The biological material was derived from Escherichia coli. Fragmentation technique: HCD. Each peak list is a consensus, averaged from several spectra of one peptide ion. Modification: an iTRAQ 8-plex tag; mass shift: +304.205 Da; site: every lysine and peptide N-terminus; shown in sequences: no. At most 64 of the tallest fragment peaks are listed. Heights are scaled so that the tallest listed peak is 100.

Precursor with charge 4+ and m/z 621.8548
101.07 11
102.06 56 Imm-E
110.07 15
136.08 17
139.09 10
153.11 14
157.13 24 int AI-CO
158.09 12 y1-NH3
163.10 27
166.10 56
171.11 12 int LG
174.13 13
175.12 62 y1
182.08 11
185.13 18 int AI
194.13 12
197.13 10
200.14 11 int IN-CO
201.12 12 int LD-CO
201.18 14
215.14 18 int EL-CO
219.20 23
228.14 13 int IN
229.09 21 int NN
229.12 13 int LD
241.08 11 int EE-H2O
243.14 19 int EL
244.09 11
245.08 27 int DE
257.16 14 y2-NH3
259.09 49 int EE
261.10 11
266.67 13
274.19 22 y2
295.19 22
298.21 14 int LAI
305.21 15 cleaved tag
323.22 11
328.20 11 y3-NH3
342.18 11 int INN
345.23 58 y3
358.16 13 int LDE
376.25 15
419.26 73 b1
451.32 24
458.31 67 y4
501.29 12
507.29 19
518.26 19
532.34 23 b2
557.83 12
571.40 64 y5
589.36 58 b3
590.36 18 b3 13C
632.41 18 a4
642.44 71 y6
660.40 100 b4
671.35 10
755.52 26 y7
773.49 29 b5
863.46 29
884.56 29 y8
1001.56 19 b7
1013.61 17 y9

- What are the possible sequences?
  NLGAINNLDELEELAILAVR, secure, 99%

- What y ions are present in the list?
  y1, y2, y3, y4, y5, y6, y7, y8 and y9.